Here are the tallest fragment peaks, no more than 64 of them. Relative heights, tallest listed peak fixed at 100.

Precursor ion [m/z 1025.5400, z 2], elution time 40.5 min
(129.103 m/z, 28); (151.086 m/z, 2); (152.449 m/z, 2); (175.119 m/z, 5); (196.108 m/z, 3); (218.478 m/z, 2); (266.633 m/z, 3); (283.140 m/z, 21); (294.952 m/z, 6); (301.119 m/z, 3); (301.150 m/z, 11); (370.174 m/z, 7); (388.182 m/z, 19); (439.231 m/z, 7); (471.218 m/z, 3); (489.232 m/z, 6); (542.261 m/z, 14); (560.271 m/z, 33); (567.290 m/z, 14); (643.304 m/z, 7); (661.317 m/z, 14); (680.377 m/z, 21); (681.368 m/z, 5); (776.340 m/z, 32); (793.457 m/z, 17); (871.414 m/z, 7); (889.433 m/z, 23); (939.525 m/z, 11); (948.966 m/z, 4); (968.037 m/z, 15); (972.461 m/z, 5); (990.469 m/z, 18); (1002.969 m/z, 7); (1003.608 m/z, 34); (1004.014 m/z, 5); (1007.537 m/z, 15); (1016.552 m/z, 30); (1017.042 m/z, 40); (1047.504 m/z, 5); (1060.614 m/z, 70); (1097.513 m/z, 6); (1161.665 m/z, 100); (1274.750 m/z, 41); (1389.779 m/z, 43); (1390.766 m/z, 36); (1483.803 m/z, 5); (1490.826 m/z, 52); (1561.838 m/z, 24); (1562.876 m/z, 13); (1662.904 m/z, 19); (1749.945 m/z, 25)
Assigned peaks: y1 +R = 175.119, y3 +TY = 439.231, y4 +Q = 567.290, y5 +L = 680.377, y6 +I = 793.457, y8 +PI = 1003.608, y9 +G = 1060.614, y10 +T = 1161.665, y11 +I = 1274.750, y12 +D = 1389.779, y13 +T = 1490.826, y14 +A = 1561.838, y15 +T = 1662.904, y16 +S = 1749.945, y17(2+) +K = 939.525, y18(2+) +G = 968.037, b3 +DGK = 301.150, b4 +S = 388.182, b5 +T = 489.232, b6 +A = 560.271, b7 +T = 661.317, b8 +D = 776.340, b9 +I = 889.433, b10 +T = 990.469, b11 +G = 1047.504, b15 = 1483.803, b3-18 = 283.140, b4-18 = 370.174, b5-18 = 471.218, b6-18 = 542.261, b7-18 = 643.304, b9-18 = 871.414, b10-18 = 972.461, precursor-18(2+) = 1016.552, precursor-17(2+) = 1017.042
Potential peptides:
#1 DGKSTATDITGPIILQTYR (prob. 90%)
Modifications: none
Formula: C89H148N24O31
Monoisotopic mass: 2049.0742 Da
Precursor error: -4.3 ppm
Intensity explained: 85%
Bonds covered: 16 of 18
Observed mass: 2049.065 Da
Residues whose order the peaks leave open: P12-I13, T17-Y18

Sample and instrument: Organism(s): Homo sapiens. Digestion protease: trypsin. MS2 fragmentation method: HCD.